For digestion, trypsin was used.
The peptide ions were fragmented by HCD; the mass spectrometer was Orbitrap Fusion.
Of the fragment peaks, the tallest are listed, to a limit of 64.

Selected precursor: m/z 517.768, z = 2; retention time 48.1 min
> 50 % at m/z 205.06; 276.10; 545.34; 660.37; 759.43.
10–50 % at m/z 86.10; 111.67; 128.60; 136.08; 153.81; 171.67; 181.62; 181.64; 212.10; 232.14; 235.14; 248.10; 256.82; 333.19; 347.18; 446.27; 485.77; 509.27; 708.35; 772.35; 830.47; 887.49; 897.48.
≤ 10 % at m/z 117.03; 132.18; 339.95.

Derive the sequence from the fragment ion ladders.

The uncharged mass of the precursor at m/z 517.768 (2+) is 1033.521 Da.

y ions, from the C-terminus, starting at water plus a proton (19.018):
y2 232.14: +213.12 = tentatively G + R, or N + V, order unknown
y3 333.19: +101.05 = T
y4 446.27: +113.08 = L/I
y5 545.34: +99.07 = V
y6 660.37: +115.03 = D
y7 759.43: +99.06 = V
y8 830.47: +71.04 = A
y9 887.49: +57.02 = G
Difference between MH+ and the last y ion: 147.04 = M(+15.99)

The b-ion series, read from the N-terminus, with a start of 1.007 (one proton):
b2 205.06: +204.05 = tentatively C + T, or G + M(+15.99), order unknown
b3 276.10: +71.04 = A

Together the steps give M[+15.9949]GAVDVLT{213.12}, with each open stretch written as its mass. Mass does not tell L from I, so L stands for either.

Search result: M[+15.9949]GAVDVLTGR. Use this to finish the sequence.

- GR: calculated 213.123, observed 213.12
The peptide's calculated mass is 1033.523 Da.

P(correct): 0.99
Explained peaks: 660.37: y(6); 759.43: y(7); 205.06: b(2); 545.34: y(5); 276.10: b(3); 446.27: y(4); 485.77: parent-CH4SO++; 830.47: y(8); 887.49: y(9); 248.10: a(3); 333.19: y(3); 86.10: imm(L/I); 232.14: y(2); 212.10: b(3)-CH4SO